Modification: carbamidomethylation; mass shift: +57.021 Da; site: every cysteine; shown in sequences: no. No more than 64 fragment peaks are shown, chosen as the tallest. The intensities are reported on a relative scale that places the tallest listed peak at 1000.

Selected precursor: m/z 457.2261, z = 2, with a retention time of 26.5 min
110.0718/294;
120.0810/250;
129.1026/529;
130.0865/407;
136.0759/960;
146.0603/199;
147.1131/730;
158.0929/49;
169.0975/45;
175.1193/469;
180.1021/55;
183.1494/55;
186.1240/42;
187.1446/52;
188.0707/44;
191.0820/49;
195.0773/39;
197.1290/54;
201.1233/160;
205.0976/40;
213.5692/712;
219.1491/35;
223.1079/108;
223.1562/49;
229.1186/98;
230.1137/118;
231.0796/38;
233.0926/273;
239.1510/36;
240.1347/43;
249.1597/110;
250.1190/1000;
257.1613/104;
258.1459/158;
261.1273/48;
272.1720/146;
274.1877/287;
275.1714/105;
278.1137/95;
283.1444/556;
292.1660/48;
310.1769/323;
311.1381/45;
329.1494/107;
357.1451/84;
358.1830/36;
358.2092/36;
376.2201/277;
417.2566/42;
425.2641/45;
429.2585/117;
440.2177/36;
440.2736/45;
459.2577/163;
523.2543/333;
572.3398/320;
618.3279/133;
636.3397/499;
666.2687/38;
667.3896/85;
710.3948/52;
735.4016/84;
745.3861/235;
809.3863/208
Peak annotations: 147.11 = y1; 275.17 = y2; 376.22 = y3; 523.25 = y4; 636.34 = y5; 278.11 = b2; 129.10 = y1-H2O; 130.09 = y1-NH3; 257.16 = y2-H2O; 258.15 = y2-NH3; 358.21 = y3-H2O; 459.26 = y4-CH4SO; 572.34 = y5-CH4SO; 618.33 = y5-H2O; 735.40 = y6-CH4SO; 250.12 = a2; 136.08 = immonium Y
Sequence: NYIM[Oxidation]TQK
Certainty: almost certain, 99%
Mods: oxidation on M4
Monoisotopic mass: 912.4375 Da
Mass error: +0.2 ppm
Source protein: 3-keto-steroid reductase/17-beta-hydroxysteroid dehydrogenase 7 (HSD17B7, P56937)

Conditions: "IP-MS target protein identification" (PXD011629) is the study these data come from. Experimental condition: material: SDS-PAGE gel band of immunoprecipitate; treatment: immunoprecipitation with monoclonal antibody; extract: antibody pull-down, in-gel digest. Digestion: trypsin. Fragmentation type: HCD.